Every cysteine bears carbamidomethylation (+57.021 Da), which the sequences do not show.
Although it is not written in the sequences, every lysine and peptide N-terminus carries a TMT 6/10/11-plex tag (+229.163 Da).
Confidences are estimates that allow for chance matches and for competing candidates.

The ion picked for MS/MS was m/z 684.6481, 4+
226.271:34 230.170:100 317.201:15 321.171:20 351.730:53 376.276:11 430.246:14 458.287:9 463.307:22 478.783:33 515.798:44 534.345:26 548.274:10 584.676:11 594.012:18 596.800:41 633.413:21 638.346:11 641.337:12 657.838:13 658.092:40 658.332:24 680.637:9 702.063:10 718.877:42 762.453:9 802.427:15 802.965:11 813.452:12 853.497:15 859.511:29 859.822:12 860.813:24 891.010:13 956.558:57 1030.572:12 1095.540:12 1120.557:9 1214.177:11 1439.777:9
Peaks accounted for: whole tag 230.170; y7 956.558; b2(2+) 351.730; b5(2+) 515.798; y7(2+) 478.783; y6 859.511; y3 534.345; y2 463.307; y4 633.413; b10(3+) 594.012; y12(2+) 853.497; b8(2+) 638.346; y1 376.276; y11(2+) 802.965; b4(2+) 458.287; y5 762.453
ID: KDVNDTGSFKPPEVASK (prob. 0.99)
Modifications: only the fixed ones
Chemical formula: C111[13C]16H207N25[15N]4O36
Theoretical neutral mass: 2734.5677 Da
Mass error: -1.6 ppm
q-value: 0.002
Taxon: Homo sapiens
Measured neutral mass: 2734.563 Da

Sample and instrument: In terms of species, the sample is from Homo sapiens. Sample details: strain: SaOS-2; material: osteosarcoma cells; tmt mix: MST4 overexpression and empty vector control, three replicates each. Protein digestion was performed with trypsin. Data were collected with HCD fragmentation on Orbitrap Fusion.